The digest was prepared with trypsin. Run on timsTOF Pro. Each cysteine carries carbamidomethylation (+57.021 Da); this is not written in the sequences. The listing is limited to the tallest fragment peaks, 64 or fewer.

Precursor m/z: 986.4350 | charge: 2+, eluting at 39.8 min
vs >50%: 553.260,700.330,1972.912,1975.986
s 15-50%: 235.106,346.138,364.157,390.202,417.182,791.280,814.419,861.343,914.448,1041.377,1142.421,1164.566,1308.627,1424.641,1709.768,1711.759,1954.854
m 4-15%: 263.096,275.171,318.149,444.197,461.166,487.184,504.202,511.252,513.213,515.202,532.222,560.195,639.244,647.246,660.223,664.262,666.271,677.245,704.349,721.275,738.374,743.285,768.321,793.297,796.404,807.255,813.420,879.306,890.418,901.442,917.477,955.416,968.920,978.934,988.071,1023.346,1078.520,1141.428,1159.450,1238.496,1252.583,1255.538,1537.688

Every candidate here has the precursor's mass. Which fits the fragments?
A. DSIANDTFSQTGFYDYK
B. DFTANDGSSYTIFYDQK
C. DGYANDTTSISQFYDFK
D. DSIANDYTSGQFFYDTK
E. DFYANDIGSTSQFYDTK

B (DFTANDGSSYTIFYDQK). Matched b and y ions stand at 1 for A, 14 for B, 0 for C, 0 for D and 1 for E.

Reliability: firm
Peak identities: a2 235.106, y2 275.171, b3-H2O 346.138, b3 364.157, y3 390.202, b4-H2O 417.182, y4 553.260, b6 664.262, y5 700.330, b7 721.275, b8-NH3 791.280, y6 813.420, y7 914.448, b10-NH3 1041.377, b11-H2O 1141.428, b11-NH3 1142.421, b11 1159.450, y9 1164.566, y11 1308.627, y13 1537.688, y15 1709.768